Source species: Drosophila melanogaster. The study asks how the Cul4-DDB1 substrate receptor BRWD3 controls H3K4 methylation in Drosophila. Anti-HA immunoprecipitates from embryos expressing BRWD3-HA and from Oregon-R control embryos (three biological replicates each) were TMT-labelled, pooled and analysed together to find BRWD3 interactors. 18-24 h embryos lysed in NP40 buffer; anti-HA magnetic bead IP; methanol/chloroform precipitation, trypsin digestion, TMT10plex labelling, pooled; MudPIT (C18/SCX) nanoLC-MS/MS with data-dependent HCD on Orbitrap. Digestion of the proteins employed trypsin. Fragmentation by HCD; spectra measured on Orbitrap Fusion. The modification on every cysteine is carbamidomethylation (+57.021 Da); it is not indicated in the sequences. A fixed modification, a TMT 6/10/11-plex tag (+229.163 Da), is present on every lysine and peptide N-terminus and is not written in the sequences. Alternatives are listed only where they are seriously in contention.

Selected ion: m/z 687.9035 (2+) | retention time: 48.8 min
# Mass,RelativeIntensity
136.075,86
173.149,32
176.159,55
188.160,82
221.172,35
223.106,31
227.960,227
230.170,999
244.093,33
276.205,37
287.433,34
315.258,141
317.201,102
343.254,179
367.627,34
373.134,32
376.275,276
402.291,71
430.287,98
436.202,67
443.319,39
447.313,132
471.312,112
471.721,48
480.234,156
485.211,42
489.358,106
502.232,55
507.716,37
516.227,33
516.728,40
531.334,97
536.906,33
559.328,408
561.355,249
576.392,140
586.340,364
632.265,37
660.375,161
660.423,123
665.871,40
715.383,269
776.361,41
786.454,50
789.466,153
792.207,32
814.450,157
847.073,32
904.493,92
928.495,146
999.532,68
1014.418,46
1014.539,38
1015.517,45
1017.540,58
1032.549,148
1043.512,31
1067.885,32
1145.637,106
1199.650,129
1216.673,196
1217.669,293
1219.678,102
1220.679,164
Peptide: IQDEVNAK
Assignment confidence: 0.99
Modifications: only the fixed ones
Chemical formula: C54[13C]8H105N13[15N]2O19
Cleavages seen: 7 of 7
Precursor neutral mass: 1373.792 Da
Stretches of unproven order: none
Interpreted peaks:
m/z 230.170: tag ion
m/z 315.258: a1+
m/z 343.254: b1+
m/z 373.134: internal QDE
m/z 376.275: y1+
m/z 430.287: y2-NH3+
m/z 443.319: a2+
m/z 447.313: y2+
m/z 471.312: b2+
m/z 561.355: y3+
m/z 586.340: b3+
m/z 660.423: y4+
m/z 715.383: b4+
m/z 786.454: a5+
m/z 789.466: y5+
m/z 814.450: b5+
m/z 904.493: y6+
m/z 928.495: b6+
m/z 999.532: b7+
m/z 1014.539: y7-H2O+
m/z 1015.517: y7-NH3+
m/z 1032.549: y7+